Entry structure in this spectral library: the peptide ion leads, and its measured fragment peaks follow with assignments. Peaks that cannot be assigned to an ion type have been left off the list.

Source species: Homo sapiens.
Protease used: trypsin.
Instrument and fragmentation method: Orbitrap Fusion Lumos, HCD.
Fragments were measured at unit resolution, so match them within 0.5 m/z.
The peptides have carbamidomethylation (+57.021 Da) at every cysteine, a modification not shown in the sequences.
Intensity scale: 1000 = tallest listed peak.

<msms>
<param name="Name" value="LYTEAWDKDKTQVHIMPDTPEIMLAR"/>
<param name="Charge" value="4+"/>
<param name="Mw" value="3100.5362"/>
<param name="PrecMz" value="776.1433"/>
<mz>175.17 249.15 277.11 359.24 415.48 490.28 491.22 603.39 604.40 732.43 733.36 758.66 829.46 830.48 858.74 930.65 942.74 980.72 996.89 1086.76 1128.23 1137.32 1142.58 1143.56 1250.38 1273.64 1274.60</mz>
<intensity>177 671 250 282 1000 583 169 712 311 509 239 165 696 338 457 432 535 753 144 355 381 404 657 395 371 295 185</intensity>
<assignment>"y1" "a2" "b2" "y3" "y7²⁺" "y4" "y4 M+1" "y5" "y5 M+1" "y6" "y6 M+1" "b19³⁺" "y7" "y7 M+1" "b14²⁺" "y8" "y24³⁺" "b16²⁺" "y25³⁺" "b18²⁺" "b19-H2O²⁺" "b19²⁺" "y10" "y10 M+1" "b21²⁺" "y11" "y11 M+1"</assignment>
</msms>
Posterior probability: 99%